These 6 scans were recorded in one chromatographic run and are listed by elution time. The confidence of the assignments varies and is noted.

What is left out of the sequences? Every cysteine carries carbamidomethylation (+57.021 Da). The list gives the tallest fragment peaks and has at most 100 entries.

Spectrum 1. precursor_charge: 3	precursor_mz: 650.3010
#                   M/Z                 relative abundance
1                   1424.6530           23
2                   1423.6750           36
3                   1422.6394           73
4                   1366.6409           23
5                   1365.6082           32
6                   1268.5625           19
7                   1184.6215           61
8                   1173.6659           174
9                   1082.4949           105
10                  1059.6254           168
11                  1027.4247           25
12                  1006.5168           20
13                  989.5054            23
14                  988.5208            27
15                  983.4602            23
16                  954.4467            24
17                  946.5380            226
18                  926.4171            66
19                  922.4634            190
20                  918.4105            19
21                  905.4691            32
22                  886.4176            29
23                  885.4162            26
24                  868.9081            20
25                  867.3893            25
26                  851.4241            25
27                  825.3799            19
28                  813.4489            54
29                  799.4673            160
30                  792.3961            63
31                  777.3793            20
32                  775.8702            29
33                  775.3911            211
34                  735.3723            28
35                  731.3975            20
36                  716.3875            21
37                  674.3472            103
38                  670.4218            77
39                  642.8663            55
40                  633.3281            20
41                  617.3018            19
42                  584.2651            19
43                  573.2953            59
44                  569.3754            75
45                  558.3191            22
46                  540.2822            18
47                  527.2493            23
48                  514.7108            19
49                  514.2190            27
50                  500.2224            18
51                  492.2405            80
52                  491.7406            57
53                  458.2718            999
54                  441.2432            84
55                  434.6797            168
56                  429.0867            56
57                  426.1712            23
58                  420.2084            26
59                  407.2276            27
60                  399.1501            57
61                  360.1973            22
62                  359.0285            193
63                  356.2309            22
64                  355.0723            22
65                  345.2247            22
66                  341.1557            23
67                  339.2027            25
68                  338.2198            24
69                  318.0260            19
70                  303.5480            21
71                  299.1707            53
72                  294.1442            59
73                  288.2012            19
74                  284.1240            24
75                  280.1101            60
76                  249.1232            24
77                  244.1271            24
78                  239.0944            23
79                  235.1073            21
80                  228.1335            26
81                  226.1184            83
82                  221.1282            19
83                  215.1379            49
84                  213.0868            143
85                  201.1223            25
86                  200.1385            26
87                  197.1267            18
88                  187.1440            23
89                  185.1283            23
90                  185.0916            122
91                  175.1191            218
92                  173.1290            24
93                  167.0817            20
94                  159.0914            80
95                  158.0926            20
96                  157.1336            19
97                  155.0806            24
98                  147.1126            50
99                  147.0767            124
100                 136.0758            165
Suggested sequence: PDADKGPWCFTTDPSVR
Confidence in the match: 0.99
Matched peaks: 155.0806 internal GP | 158.0926 y1-17 | 159.0914 immonium W | 175.1191 y1 | 185.0916 a2 | 213.0868 b2 | 221.1282 y4-17(2+) | 244.1271 internal DK | 249.1232 internal FT | 284.1240 b3 | 399.1501 b4 | 441.2432 y4-17 | 458.2718 y4 | 514.2190 b9(2+) | 527.2493 b5 | 573.2953 y5 | 584.2651 b6 | 674.3472 y6 | 775.3911 y7 | 775.8702 y13(2+) | 867.3893 b8 | 868.9081 y15(2+) | 922.4634 y8 | 926.4171 y16(2+) | 1027.4247 b9 | 1082.4949 y9 | 1268.5625 y10 | 1365.6082 y11 | 1422.6394 y12

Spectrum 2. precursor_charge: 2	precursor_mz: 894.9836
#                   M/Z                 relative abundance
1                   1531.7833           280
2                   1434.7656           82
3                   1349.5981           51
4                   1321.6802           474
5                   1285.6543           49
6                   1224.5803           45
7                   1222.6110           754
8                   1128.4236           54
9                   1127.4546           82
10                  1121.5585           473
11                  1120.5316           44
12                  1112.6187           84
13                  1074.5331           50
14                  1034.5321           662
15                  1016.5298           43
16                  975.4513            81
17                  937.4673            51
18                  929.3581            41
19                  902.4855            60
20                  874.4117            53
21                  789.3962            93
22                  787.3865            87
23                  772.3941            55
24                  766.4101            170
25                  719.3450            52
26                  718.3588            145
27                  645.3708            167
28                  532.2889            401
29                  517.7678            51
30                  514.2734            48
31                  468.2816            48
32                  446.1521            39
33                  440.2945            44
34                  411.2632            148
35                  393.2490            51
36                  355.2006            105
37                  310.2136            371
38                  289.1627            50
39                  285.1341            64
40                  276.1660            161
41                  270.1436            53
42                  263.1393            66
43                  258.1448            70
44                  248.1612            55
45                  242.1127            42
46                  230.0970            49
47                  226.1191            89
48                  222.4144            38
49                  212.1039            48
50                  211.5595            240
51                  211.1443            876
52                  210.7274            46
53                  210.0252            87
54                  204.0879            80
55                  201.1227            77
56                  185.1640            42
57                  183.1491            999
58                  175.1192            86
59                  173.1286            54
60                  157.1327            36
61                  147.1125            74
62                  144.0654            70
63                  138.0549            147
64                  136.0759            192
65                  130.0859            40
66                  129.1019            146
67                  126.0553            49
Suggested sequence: SGIPIVTSPYQ[Deamidated]IHFTK
Confidence in the match: 0.95
Matched peaks: 129.1019 y1-18 | 130.0859 y1-17 | 136.0759 immonium Y | 147.1125 y1 | 173.1286 internal VT-28 | 183.1491 internal IP-28 | 201.1227 internal VT | 211.1443 internal IP | 248.1612 y2 | 258.1448 b3 | 285.1341 internal HF | 310.2136 internal PIV | 355.2006 b4 | 411.2632 internal PIVT | 468.2816 b5 | 514.2734 y4-18 | 517.7678 y8(2+) | 532.2889 y4 | 645.3708 y5 | 766.4101 y13(2+) | 937.4673 y7 | 1016.5298 y8-18 | 1034.5321 y8 | 1121.5585 y9 | 1222.6110 y10 | 1321.6802 y11 | 1434.7656 y12

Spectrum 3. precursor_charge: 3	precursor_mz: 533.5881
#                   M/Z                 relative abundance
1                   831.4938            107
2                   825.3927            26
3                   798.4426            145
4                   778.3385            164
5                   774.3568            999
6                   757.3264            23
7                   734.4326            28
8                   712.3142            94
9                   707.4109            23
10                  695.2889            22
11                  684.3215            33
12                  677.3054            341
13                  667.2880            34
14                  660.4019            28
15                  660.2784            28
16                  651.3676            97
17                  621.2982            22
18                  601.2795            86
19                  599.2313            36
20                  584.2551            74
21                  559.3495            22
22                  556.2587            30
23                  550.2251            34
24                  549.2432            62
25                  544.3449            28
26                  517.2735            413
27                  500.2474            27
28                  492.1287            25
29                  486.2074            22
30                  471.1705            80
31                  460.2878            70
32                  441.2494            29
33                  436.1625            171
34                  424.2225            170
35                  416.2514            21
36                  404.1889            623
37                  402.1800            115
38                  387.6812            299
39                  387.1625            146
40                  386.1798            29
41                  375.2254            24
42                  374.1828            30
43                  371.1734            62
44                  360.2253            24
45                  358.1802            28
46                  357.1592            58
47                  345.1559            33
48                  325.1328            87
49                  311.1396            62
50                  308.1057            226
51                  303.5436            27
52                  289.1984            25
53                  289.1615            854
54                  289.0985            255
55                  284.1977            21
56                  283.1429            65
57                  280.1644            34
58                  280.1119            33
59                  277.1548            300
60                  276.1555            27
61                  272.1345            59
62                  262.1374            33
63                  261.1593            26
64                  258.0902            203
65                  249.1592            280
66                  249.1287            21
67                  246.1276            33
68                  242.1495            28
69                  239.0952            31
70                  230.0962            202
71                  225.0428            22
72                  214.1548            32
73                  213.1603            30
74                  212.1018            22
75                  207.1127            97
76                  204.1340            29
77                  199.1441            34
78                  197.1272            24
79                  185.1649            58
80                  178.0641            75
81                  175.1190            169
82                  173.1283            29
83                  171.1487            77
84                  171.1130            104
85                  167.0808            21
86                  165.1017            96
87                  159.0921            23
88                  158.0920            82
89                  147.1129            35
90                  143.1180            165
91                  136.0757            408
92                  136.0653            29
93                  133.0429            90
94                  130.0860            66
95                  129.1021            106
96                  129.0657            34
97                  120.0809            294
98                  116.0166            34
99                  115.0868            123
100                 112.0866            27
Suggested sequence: IYFCQIPCLN[Deamidated]GGR
Confidence in the match: 0.99
Matched peaks: 112.0866 immonium R-17 | 120.0809 immonium F | 133.0429 immonium C(cam) | 136.0757 immonium Y | 158.0920 y1-17 | 175.1190 y1 | 214.1548 internal QI-28 | 230.0962 internal PC-28 | 242.1495 internal QI | 249.1592 a2 | 258.0902 internal PC | 272.1345 y3-17 | 277.1548 b2 | 280.1119 internal FC-28 | 283.1429 internal YF-28 | 289.0985 internal CQ | 289.1615 y3 | 308.1057 internal FC | 311.1396 internal YF | 371.1734 internal IPC | 386.1798 y4-18 | 387.1625 y4-17 | 387.6812 y7(2+) | 402.1800 internal CQI | 404.1889 y4 | 424.2225 b3 | 436.1625 internal FCQ | 471.1705 internal YFC | 500.2474 y5-17 | 517.2735 y5 | 556.2587 a4 | 584.2551 b4 | 599.2313 internal YFCQ | 660.2784 y6-17 | 677.3054 y6 | 684.3215 a5 | 695.2889 b5-17 | 712.3142 b5 | 757.3264 y7-17 | 774.3568 y7 | 825.3927 b6

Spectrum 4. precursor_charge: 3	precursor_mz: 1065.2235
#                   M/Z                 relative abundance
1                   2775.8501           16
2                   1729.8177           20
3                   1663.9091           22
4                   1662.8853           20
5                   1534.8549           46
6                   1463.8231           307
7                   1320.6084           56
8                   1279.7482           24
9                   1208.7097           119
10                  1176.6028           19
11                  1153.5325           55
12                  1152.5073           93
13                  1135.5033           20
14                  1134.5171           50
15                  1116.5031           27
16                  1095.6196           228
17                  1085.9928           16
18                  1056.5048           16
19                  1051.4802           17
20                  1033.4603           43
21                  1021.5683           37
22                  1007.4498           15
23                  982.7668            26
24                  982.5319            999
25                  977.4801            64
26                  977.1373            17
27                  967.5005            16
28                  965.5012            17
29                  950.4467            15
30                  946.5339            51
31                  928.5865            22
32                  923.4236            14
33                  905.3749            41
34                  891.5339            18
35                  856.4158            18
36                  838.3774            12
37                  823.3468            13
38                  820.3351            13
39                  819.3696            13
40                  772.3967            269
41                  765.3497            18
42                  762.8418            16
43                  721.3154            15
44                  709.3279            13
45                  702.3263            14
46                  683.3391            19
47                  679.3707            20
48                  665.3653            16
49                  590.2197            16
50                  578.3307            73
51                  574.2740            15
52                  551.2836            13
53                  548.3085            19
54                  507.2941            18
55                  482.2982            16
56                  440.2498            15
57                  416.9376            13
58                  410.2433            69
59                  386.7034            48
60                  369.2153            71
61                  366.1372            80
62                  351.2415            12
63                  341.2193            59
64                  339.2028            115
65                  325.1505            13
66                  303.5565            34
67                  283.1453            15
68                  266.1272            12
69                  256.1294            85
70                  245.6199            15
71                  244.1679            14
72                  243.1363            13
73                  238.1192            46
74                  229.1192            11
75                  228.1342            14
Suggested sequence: IEETTM[Oxidation]TTQTPAPIQAPSAILPLPGQSVER as its M+1 isotope
Confidence in the match: 0.75
Not ruled out: IEETTM[Oxidation]TTQTPAPIQ[Deamidated]APSAILPLPGQSVER (confidence 0.10)
The 1 Da shift has two readings: isotope or deamidation.
Matched peaks under the best match: 229.1192 internal VE | 238.1192 internal APS-18 | 243.1363 b2 | 256.1294 internal APS | 339.2028 internal PIQ | 369.2153 internal PSAI | 386.7034 y7(2+) | 410.2433 internal APIQ | 482.2982 internal PSAIL | 507.2941 internal PAPIQ | 548.3085 y10(2+) | 574.2740 b5 | 578.3307 internal PAPIQA | 721.3154 b6 | 772.3967 y7 | 905.3749 b8-18 | 965.5012 y9-17 | 982.5319 y9 | 1033.4603 b9-18 | 1051.4802 b9 | 1095.6196 y10 | 1134.5171 b10-18 | 1135.5033 b10-17 | 1152.5073 b10 | 1208.7097 y11 | 1279.7482 y12 | 1320.6084 b12 | 1463.8231 y14 | 1534.8549 y15 | 1662.8853 y16 | 1729.8177 b16

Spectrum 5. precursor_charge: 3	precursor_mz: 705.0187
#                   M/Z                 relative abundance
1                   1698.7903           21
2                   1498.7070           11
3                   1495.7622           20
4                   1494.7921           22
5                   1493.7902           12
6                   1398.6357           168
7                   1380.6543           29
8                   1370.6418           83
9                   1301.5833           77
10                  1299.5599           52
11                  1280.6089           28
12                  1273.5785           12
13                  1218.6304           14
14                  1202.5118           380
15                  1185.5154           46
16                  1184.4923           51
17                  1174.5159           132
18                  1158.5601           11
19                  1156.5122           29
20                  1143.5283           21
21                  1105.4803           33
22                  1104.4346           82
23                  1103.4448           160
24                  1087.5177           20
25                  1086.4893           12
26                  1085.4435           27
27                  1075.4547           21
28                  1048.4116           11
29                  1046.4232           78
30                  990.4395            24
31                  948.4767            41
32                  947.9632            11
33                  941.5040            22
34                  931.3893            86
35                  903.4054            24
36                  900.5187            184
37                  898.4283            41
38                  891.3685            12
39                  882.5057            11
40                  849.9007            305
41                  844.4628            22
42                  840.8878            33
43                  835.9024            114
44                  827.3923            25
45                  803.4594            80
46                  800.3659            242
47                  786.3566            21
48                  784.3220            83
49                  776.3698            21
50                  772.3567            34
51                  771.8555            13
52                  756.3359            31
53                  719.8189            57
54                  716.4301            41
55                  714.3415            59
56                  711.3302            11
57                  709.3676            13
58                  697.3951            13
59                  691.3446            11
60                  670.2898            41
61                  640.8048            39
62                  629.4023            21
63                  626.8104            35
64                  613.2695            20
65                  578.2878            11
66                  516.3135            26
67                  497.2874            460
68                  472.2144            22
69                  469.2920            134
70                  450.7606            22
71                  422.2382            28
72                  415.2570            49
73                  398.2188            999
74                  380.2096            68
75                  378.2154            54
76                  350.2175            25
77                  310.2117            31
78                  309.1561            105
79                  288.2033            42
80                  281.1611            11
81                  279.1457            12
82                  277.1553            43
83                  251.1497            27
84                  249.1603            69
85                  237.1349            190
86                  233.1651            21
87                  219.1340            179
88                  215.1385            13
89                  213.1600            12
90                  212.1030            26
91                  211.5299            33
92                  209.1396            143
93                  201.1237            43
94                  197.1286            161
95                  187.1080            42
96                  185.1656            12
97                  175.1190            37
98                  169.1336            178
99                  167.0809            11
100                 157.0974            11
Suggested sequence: FLHVPDTFEGHFDGVPVIS
Confidence in the match: 0.99
Matched peaks: 201.1237 y2-18 | 219.1340 y2 | 233.1651 a2 | 310.2117 internal PVI | 350.2175 internal LHV | 380.2096 b3-18 | 398.2188 b3 | 415.2570 y4 | 469.2920 a4 | 497.2874 b4 | 640.8048 b11(2+) | 709.3676 b6 | 714.3415 b12(2+) | 771.8555 b13(2+) | 800.3659 b14(2+) | 840.8878 b15-18(2+) | 849.9007 b15(2+) | 898.4283 b16(2+) | 947.9632 b17(2+) | 1280.6089 b11 | 1698.7903 b15

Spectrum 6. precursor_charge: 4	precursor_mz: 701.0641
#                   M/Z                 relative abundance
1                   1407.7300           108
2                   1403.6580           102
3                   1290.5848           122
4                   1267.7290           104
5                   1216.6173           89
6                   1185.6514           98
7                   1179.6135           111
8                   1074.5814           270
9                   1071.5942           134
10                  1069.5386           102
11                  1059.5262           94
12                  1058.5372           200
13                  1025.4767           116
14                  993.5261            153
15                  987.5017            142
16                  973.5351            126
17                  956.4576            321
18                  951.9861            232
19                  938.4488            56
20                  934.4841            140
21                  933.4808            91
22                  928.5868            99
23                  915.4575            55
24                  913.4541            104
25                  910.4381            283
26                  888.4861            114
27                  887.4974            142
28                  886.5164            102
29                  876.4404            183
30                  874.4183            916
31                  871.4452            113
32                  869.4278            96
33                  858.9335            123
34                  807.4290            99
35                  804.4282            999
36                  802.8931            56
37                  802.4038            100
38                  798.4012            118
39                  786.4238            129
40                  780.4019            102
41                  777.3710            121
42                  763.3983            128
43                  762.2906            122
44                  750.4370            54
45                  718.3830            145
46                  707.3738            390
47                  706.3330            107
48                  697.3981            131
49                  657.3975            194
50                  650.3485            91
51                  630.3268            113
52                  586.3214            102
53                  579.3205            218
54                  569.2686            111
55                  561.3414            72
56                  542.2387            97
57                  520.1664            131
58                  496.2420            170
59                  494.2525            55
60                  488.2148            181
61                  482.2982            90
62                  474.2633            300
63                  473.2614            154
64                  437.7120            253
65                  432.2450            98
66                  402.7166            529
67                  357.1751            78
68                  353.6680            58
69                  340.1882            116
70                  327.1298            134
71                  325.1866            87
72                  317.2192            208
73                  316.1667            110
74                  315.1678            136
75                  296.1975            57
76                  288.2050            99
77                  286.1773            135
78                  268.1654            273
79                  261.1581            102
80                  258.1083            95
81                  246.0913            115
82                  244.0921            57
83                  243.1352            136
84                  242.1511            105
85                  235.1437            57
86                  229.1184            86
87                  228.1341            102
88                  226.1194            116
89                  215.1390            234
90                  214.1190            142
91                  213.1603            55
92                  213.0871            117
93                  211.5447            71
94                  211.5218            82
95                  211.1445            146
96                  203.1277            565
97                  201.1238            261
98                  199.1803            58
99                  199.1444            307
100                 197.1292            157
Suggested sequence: NMNCIEMGGNPLENSGFEPGAFDGLK as its M+3 isotope
Confidence in the match: 0.90
Matched peaks: 226.1194 internal PGA | 246.0913 b2 | 317.2192 y3 | 325.1866 internal NPL | 340.1882 internal PLE | 357.1751 internal LEN | 402.7166 y8(2+) | 432.2450 y4 | 488.2148 internal PGAFD | 520.1664 b4 | 579.3205 y5 | 650.3485 y6 | 707.3738 y7 | 762.2906 b6 | 786.4238 y8-18 | 804.4282 y8 | 915.4575 y9-18 | 933.4808 y9 | 934.4841 y9 isotope

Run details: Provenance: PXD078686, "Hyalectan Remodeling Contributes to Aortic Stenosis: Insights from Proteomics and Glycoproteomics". Organism of origin: Homo sapiens. The sample: material: aortic valve leaflet; extract: 4 M guanidine hydrochloride extract (core matrisome), deglycosylated. enzyme=trypsin. Acquisition: HCD on Q Exactive HF.